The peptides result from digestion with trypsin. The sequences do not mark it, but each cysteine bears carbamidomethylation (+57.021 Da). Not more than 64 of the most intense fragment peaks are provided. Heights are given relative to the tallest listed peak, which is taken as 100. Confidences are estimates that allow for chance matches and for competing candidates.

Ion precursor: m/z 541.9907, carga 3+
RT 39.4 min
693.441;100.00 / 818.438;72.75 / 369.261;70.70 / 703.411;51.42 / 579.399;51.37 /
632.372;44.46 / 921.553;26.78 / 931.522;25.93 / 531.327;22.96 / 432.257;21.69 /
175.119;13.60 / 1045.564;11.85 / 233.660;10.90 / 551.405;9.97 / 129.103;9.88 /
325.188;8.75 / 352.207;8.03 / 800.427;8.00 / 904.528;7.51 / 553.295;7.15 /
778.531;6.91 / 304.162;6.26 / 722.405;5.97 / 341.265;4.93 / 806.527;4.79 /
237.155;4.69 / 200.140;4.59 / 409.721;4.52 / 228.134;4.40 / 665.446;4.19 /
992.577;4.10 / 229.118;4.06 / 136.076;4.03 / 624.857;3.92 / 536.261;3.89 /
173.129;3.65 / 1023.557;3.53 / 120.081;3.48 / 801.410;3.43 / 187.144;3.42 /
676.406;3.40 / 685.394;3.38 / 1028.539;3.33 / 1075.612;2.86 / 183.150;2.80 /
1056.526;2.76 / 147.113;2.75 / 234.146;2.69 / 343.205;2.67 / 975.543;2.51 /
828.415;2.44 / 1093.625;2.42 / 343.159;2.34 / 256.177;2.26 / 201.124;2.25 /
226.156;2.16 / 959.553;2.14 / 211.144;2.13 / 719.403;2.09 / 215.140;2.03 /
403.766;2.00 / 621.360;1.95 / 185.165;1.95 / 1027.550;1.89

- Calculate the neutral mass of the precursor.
  1622.950 Da, the result of (m/z minus 1.00728) times 3.

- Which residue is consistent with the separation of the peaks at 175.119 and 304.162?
  The gap comes to 129.043. The residue that fits is glutamate (E), residue mass 129.043.

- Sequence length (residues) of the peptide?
  14 residues.

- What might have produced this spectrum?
  1. RVLPLNLDATVKER [99%]

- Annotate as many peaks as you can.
  b6+ 693.441, y7+ 818.438, b3+ 369.261, y6+ 703.411, b5+ 579.399, y5+ 632.372, b8+ 921.553, y8+ 931.522, y4+ 531.327, y3+ 432.257, y1+ 175.119, y9+ 1045.564, b4++ 233.660, a5+ 551.405, internal PLN 325.188, y6++ 352.207, y7-H2O+ 800.427, b8-NH3+ 904.528, internal PLNLD 553.295, a7+ 778.531, y2+ 304.162, a3+ 341.265, b7+ 806.527, internal LN-CO 200.140, y7++ 409.721, internal LN 228.134, a6+ 665.446, internal LD 229.118, internal TV-CO 173.129, y7-NH3+ 801.410, y6-H2O+ 685.394, y9-NH3+ 1028.539, internal LP-CO 183.150, y6-H2O++ 343.205, internal NLD 343.159, b2+ 256.177, internal TV 201.124, internal LP 211.144, b7++ 403.766, y9-H2O+ 1027.550

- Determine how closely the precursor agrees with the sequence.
  The error is +2.1 ppm, given a calculated m/z of 541.9895.

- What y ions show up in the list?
  y1, y2, y3, y4, y5, y6, y7, y8 and y9.